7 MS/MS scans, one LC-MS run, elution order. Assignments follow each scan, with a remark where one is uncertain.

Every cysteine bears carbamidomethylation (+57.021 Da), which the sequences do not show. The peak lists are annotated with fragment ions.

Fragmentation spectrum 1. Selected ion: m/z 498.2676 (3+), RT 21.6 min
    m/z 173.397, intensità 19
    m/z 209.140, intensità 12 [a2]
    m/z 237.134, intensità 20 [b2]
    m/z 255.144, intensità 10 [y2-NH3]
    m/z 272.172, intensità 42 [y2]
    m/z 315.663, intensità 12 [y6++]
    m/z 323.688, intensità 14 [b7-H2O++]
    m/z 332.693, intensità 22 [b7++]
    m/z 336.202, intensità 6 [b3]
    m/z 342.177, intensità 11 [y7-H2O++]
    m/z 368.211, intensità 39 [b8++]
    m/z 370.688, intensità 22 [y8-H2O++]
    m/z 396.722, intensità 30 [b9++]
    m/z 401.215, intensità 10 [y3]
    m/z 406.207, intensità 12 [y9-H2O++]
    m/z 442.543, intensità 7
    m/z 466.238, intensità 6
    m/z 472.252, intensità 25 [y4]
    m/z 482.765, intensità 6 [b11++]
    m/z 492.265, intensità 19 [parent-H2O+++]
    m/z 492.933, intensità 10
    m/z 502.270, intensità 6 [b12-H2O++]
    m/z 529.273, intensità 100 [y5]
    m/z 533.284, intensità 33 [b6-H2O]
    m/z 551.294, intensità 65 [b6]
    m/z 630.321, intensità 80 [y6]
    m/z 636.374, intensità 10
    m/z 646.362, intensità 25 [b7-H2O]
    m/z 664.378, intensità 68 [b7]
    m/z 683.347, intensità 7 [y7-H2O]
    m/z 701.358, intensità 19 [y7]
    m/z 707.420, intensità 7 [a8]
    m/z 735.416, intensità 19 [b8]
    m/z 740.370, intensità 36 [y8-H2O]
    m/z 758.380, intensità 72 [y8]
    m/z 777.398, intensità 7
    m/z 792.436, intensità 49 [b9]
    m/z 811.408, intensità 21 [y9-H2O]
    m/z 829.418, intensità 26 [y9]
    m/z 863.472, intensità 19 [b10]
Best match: HVVGGTLAGATGAEPR
ID confidence: very high, 99%
Precursor mass error: +1.1 ppm; Bonds covered: 11 of 15; Protein's organism: Ferrimicrobium acidiphilum

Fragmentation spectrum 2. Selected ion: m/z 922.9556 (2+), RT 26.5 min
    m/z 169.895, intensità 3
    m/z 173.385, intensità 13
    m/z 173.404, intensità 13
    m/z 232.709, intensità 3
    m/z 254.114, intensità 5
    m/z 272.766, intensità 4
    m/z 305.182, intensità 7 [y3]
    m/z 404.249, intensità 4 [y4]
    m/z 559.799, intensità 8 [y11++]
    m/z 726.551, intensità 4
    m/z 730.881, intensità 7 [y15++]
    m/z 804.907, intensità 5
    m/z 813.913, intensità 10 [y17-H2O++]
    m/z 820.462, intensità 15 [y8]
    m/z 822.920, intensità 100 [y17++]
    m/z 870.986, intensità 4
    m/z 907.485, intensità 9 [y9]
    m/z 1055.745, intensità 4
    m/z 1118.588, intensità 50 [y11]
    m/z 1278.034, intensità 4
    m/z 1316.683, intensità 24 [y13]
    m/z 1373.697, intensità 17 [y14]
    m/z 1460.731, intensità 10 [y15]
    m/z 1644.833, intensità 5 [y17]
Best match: AEPSSGPTPNSPAFTVSAK
ID confidence: very high, 99%
Precursor mass error: +0.8 ppm; Bonds covered: 9 of 18; Protein's organism: Ferrimicrobium acidiphilum

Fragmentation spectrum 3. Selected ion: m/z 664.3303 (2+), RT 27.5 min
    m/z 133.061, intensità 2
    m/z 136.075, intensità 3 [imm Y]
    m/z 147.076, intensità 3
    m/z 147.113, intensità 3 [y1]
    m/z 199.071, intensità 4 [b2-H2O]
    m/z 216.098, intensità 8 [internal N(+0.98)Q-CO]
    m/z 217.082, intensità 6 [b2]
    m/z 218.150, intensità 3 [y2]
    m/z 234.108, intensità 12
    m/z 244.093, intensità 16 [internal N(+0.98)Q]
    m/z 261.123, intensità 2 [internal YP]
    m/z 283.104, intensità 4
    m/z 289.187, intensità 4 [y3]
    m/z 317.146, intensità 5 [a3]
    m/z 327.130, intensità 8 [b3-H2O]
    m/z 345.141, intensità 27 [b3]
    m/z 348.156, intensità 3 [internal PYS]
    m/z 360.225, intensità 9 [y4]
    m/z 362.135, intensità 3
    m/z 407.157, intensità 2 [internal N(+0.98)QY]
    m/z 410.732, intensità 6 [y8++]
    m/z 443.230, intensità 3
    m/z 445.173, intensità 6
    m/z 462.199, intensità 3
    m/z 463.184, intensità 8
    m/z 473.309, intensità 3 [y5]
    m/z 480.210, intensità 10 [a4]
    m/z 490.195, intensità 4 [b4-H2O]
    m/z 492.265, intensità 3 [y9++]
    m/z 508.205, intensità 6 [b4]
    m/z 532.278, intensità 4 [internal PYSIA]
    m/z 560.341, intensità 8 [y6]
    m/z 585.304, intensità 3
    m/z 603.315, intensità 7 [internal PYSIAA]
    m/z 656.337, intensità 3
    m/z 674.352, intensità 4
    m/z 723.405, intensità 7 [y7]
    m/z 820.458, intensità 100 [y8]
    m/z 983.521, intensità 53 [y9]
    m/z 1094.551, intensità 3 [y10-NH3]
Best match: TN(+0.98)QYPYSIAAAK
ID confidence: moderate, 75%
Lower-ranked matches: TNQ(+0.98)YPYSIAAAK (very low, 25%)
The site of the modification is ambiguous.
Protein's organism: Ferrimicrobium acidiphilum

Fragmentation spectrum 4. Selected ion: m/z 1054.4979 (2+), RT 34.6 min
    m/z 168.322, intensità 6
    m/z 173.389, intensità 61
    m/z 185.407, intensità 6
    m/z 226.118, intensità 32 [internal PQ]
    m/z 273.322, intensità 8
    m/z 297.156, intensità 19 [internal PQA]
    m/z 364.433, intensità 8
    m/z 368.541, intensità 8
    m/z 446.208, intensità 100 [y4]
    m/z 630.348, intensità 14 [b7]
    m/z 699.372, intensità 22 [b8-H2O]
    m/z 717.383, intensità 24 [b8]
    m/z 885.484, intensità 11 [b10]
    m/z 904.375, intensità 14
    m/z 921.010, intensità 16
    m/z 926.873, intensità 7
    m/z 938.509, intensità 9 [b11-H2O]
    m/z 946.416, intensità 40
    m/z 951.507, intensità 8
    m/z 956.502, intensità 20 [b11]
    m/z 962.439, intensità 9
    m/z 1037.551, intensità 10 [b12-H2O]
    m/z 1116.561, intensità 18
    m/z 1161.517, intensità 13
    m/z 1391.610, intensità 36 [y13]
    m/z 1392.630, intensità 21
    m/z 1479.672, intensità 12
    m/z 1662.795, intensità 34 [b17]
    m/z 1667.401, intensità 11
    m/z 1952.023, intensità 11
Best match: SLITSGASPAAVTTM(+15.99)EEPQAM
ID confidence: high, 90%
Precursor mass error: -0.0 ppm; Bonds covered: 5 of 20; Protein's organism: Ferrimicrobium acidiphilum

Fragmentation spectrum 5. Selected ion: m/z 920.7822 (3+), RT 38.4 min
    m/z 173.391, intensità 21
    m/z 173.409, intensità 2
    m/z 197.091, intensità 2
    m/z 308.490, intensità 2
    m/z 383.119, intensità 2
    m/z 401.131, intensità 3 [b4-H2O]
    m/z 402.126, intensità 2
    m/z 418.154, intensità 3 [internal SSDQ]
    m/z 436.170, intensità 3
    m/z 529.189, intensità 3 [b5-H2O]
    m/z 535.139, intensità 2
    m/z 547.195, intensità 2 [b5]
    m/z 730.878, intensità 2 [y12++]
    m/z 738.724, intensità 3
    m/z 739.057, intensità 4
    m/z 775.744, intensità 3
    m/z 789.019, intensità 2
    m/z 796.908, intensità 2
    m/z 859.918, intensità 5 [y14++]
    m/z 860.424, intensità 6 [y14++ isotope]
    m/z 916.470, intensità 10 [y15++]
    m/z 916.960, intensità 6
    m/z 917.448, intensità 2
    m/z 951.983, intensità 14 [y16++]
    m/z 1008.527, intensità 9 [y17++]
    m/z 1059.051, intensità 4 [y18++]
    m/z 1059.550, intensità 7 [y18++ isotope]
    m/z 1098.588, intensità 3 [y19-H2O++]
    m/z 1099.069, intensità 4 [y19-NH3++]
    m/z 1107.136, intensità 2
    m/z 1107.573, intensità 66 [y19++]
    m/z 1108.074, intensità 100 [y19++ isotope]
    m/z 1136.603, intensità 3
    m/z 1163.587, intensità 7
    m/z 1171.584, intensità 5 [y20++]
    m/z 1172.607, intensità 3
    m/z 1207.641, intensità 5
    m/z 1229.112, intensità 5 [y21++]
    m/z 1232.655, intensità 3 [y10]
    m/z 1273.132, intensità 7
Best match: ESSDQPTLAIEELDNSDFVQ(+0.98)RPLR
ID confidence: low, 45%
Lower-ranked matches: ESSDQPTLAIEELDN(+0.98)SDFVQRPLR (very low, 35%)
The site of the modification is ambiguous.
Protein's organism: Ferrimicrobium acidiphilum

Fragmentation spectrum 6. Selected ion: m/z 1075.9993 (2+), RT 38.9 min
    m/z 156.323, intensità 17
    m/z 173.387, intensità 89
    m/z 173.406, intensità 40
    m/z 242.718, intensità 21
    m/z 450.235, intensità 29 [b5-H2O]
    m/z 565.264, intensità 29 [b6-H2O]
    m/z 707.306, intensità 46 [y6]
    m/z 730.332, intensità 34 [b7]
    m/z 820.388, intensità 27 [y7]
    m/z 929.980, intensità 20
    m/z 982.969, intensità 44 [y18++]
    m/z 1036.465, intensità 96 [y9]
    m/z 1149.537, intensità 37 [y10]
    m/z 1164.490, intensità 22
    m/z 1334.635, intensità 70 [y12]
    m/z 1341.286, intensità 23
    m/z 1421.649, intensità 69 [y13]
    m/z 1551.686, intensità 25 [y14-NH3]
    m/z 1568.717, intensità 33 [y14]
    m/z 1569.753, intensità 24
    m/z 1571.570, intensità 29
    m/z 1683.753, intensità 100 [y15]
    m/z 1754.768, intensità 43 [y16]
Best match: EGPLADFSGQISEINADQ(+0.98)MK
ID confidence: low, 60%
Lower-ranked matches: EGPLADFSGQISEIN(+0.98)ADQMK (very low, 35%)
The site of the modification is ambiguous.
Protein's organism: Ferrimicrobium acidiphilum

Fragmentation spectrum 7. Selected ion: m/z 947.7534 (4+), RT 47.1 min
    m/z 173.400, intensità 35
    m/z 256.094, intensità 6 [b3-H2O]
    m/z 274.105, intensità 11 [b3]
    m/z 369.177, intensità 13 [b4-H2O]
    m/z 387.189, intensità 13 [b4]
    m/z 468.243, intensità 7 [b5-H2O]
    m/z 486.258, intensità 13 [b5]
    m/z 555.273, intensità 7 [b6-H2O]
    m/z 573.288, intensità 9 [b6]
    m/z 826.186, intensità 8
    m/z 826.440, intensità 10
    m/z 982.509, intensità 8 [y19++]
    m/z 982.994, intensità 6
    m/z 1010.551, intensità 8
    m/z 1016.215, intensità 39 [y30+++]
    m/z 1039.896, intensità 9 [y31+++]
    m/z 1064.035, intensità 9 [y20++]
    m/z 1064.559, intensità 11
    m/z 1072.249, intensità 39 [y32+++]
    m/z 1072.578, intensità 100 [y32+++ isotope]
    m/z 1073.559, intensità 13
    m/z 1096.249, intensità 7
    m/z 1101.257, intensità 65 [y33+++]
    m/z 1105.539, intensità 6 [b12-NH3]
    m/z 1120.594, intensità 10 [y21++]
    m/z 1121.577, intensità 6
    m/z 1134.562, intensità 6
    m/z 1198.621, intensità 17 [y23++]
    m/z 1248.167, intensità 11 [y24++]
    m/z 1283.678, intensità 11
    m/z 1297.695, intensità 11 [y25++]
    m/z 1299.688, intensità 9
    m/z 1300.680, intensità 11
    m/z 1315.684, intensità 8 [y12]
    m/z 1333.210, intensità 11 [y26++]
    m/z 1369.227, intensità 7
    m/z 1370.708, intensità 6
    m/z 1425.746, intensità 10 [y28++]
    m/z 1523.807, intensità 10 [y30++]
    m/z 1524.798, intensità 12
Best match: DGTLVSPAPVNAAVVGVIYGGSFAKTPAAQHFFDALAK selected as M+1
ID confidence: high, 90%
Bonds covered: 15 of 37; Protein's organism: Ferrimicrobium acidiphilum

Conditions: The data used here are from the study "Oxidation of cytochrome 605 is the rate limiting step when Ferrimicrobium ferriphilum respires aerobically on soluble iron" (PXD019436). Sample: Ferrimicrobium acidiphilum DSM 19497. Sample conditions: run type: fraction series; strain: DSM 19497; material: cells; fraction: basic reverse phase fraction 07. Protease used: trypsin. The instrument in this experiment was Orbitrap Fusion; ions were fragmented by HCD.